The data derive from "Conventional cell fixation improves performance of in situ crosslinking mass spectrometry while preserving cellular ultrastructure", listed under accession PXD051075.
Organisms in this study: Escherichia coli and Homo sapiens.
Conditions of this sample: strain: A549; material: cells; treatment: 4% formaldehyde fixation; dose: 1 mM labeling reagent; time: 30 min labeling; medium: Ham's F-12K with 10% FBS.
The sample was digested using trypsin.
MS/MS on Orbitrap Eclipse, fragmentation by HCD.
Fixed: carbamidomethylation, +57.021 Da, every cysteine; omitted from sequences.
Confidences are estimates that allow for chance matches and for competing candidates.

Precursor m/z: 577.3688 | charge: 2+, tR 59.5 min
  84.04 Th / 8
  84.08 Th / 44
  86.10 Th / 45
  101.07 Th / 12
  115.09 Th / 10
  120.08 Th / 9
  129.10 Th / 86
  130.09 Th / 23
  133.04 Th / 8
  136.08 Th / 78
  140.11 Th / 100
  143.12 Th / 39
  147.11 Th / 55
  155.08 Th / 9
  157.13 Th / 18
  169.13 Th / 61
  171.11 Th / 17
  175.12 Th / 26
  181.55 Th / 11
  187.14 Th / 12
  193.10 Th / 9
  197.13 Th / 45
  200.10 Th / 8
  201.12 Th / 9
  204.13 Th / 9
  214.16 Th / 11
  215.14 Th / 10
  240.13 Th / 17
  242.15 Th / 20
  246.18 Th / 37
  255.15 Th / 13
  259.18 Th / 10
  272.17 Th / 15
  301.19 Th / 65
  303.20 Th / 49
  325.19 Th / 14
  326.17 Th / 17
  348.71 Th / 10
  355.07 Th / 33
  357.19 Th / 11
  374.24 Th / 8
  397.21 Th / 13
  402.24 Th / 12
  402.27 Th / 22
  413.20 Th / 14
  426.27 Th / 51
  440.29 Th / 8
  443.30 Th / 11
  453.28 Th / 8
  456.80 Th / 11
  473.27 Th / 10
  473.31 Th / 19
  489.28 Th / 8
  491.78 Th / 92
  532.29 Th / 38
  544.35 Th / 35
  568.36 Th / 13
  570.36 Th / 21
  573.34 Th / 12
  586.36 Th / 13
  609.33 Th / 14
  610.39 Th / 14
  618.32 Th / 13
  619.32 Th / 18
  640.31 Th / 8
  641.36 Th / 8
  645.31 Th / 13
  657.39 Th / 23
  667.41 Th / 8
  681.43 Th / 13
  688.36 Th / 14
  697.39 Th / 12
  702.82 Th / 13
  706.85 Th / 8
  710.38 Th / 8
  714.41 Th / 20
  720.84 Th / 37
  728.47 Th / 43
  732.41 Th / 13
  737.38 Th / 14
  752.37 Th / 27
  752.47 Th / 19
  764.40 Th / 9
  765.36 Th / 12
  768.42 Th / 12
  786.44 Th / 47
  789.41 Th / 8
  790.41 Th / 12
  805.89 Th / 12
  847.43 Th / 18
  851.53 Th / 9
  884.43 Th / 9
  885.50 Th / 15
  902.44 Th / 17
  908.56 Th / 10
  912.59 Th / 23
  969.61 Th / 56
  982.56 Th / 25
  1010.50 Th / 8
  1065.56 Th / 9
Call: TVPKK[Propionyl]QVVAK
Est. probability: 25%
Neutral mass: 1152.723 Da
Explained peaks: 84.04 (imm. Q-NH3), 84.08 (imm. K-NH3), 101.07 (imm. Q), 129.10 (y1-H2O), 130.09 (y1-NH3), 147.11 (y1), 201.12 (b2), 426.27 (b4), 544.35 (y5), 568.36 (precursor-H2O++), 610.39 (b5), 728.47 (y6)